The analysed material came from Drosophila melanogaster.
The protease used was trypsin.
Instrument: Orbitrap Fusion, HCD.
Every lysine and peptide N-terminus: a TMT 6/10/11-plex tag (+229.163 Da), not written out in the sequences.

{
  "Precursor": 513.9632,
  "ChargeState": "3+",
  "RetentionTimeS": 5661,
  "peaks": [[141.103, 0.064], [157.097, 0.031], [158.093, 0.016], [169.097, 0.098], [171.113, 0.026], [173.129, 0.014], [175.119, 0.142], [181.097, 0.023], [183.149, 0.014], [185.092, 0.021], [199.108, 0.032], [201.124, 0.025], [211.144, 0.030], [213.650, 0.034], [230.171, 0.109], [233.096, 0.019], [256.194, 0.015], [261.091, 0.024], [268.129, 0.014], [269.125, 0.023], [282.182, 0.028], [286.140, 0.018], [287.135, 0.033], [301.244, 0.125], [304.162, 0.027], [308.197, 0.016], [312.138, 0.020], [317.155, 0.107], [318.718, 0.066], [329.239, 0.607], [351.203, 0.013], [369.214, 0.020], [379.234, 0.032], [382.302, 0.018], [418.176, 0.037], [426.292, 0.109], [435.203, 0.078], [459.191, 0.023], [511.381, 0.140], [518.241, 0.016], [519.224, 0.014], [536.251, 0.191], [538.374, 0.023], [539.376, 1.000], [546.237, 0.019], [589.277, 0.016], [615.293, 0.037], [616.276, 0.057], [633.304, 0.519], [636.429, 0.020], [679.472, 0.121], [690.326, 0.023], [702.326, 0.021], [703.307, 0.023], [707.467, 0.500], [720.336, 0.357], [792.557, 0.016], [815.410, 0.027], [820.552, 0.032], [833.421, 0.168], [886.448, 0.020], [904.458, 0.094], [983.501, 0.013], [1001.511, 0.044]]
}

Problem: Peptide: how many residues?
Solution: The peptide has 12 residues.

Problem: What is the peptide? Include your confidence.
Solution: {"VPLPALSPTMER": "firm, 99%"}

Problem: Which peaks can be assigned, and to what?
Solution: 141.103 = int. PA-CO, 157.097 = int. SP-CO, 158.093 = y1-NH3, 169.097 = int. PA, 171.113 = int. PT-CO, 173.129 = int. LS-CO, 175.119 = y1, 181.097 = int. PT-H2O, 183.149 = int. PL-CO, 185.092 = int. SP, 199.108 = int. PT, 201.124 = int. LS, 211.144 = int. PL, 230.171 = whole tag, 233.096 = int. TM, 261.091 = int. ME, 268.129 = int. SPT-H2O, 282.182 = int. LPA, 286.140 = int. SPT, 287.135 = y2-NH3, 301.244 = a1, 304.162 = y2, 308.197 = int. PLP, 317.155 = y5^2, 329.239 = b1, 369.214 = int. PALS, 379.234 = int. PLPA, 418.176 = y3-NH3, 426.292 = b2, 435.203 = y3, 459.191 = int. PTME, 511.381 = a3, 518.241 = y4-H2O, 519.224 = y4-NH3, 536.251 = y4, 539.376 = b3, 615.293 = y5-H2O, 616.276 = y5-NH3, 633.304 = y5, 636.429 = b4, 679.472 = a5, 702.326 = y6-H2O, 703.307 = y6-NH3, 707.467 = b5, 720.336 = y6, 792.557 = a6, 815.410 = y7-H2O, 820.552 = b6, 833.421 = y7, 886.448 = y8-H2O, 904.458 = y8, 983.501 = y9-H2O, 1001.511 = y9

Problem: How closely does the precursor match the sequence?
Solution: Expected m/z 513.9637; deviation -1.0 ppm.